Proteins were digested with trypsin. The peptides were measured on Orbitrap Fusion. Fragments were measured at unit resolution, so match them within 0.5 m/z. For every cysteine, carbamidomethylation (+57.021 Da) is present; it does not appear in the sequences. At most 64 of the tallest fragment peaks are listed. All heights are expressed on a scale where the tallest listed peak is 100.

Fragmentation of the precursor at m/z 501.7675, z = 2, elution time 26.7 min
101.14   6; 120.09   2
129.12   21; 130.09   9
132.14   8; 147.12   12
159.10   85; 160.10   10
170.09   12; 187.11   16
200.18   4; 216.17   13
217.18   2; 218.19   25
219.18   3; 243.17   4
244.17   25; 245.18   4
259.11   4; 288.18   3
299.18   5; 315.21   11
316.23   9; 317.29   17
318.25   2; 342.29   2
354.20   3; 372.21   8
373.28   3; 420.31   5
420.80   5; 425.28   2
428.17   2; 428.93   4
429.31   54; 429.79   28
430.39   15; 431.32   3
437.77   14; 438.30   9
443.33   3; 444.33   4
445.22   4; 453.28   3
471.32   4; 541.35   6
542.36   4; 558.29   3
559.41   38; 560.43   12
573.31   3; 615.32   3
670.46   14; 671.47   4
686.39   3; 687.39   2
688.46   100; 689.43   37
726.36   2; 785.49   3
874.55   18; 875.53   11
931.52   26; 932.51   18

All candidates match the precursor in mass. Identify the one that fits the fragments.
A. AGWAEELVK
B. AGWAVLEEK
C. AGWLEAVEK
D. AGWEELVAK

Selected: D, AGWEELVAK.

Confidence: 99%
Fragment assignments: 101.14 a2, 129.12 b2, 147.12 y1, 159.10 imm W, 200.18 y2-H2O, 218.19 y2, 299.18 y3-H2O, 315.21 b3, 317.29 y3, 430.39 y4, 431.32 y4 isotope, 437.77 y7++, 444.33 b4, 541.35 y5-H2O, 559.41 y5, 560.43 y5 isotope, 573.31 b5, 670.46 y6-H2O, 686.39 b6, 688.46 y6, 689.43 y6 isotope, 785.49 b7, 874.55 y7, 875.53 y7 isotope, 931.52 y8, 932.51 y8 isotope